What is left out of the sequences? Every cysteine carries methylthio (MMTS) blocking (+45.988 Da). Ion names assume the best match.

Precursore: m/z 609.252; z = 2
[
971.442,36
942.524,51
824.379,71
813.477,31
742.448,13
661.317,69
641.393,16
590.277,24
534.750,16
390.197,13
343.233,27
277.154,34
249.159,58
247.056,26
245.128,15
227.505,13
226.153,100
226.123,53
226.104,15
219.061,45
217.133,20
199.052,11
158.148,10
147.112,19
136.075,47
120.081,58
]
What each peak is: 147.112 = y1, 390.197 = y3, 590.277 = y5, 661.317 = y6, 824.379 = y7, 971.442 = y8, 534.750 = y9²⁺, 247.056 = b2, 219.061 = a2, 217.133 = int(PF-CO), 245.128 = int(PF), 120.081 = immonium F, 136.075 = immonium Y
Candidate: CPFYAAEQDK [0.99]
Formula: C53H76N12O17S2; Monoisotopic mass: 1216.4893 Da; Explained intensity: 51%; Cleavages seen: 7 of 9; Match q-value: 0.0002; Precursor neutral mass: 1216.489 Da; Residues the ladder does not order: A6-E7, Q8-D9

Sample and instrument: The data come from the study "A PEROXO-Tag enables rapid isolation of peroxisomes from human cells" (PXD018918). Origin (species): Homo sapiens. Sample details: strain: HEK293T; material: whole-cell lysate; extract: none (whole-cell digest); pool: Control-PEROXO and HA-PEROXO cells combined, high pH fractionated. The digesting enzyme was trypsin. Instrument = Q Exactive HF-X.